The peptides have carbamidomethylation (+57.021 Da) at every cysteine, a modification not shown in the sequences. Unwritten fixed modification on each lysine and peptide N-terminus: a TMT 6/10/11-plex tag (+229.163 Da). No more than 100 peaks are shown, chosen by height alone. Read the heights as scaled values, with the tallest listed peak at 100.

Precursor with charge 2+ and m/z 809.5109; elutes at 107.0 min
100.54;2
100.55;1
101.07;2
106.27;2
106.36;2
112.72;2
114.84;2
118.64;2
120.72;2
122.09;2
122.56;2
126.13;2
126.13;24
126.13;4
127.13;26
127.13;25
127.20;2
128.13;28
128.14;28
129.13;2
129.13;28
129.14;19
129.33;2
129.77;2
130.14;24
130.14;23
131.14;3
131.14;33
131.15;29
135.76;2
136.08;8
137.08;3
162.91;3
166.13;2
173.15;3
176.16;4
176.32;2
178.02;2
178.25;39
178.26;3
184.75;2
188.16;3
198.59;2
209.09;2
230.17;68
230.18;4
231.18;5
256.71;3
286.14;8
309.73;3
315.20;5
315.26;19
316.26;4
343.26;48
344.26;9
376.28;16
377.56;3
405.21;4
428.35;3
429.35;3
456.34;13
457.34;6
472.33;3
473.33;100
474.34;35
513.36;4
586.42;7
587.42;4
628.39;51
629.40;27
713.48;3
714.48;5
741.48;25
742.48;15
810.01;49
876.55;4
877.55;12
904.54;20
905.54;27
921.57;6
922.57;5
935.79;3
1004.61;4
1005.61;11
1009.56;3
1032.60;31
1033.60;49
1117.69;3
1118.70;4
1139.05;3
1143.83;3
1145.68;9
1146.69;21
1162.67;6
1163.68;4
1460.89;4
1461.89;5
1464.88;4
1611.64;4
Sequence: LIGDLYQIPK (prob. 99%)
Modifications: only the fixed ones | Chemical formula: C71[13C]8H130N14[15N]2O19 | Theoretical neutral mass: 1616.9907 Da | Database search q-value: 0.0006 | From protein: ABC transporter related (Dhaf_2557, B8FV75) | Protein's organism: Desulfitobacterium hafniense | Precursor neutral mass: 1617.007 Da
Peak identities: 473.33 = y2, 230.17 = tag ion, 628.39 = b4, 343.26 = b1, 474.34 = y2 iso1, 131.14 = reporter, 1032.60 = b7, 131.15 = reporter, 129.13 = reporter, 128.13 = reporter, 128.14 = reporter, 629.40 = b4 iso1, 127.13 = reporter, 741.48 = b5, 127.13 = reporter, 126.13 = reporter, 130.14 = reporter, 130.14 = reporter, 904.54 = b6, 315.26 = a1, 129.14 = reporter, 376.28 = y1, 742.48 = b5 iso1, 456.34 = b2, 877.55 = y5, 344.26 = b1 iso1, 1145.68 = b8, 286.14 = internal-IGD, 136.08 = Imm-Y, 586.42 = y3, 1162.67 = y8, 457.34 = b2 iso1, 231.18 = tag ion iso1, 714.48 = y4, 513.36 = b3, 876.55 = a6, 316.26 = a1 iso1, 1118.70 = a8 iso1, 587.42 = y3 iso1, 1004.61 = a7, 1163.68 = y8 iso1, 405.21 = internal-LYQ, 126.13 = reporter, 713.48 = a5, 1117.69 = a8, 428.35 = a2, 131.14 = reporter, 126.13 = reporter, 101.07 = Imm-Q, 129.13 = reporter

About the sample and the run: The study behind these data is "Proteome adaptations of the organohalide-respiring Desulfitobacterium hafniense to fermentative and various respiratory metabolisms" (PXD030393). The biological material was derived from Desulfitobacterium hafniense DCB-2. Conditions of this sample: strain: DCB-2; material: cells; extract: OFF-Gel peptide fraction; fraction: 06. Digested with trypsin. Fragment spectra were generated by HCD and measured on Orbitrap Fusion Lumos.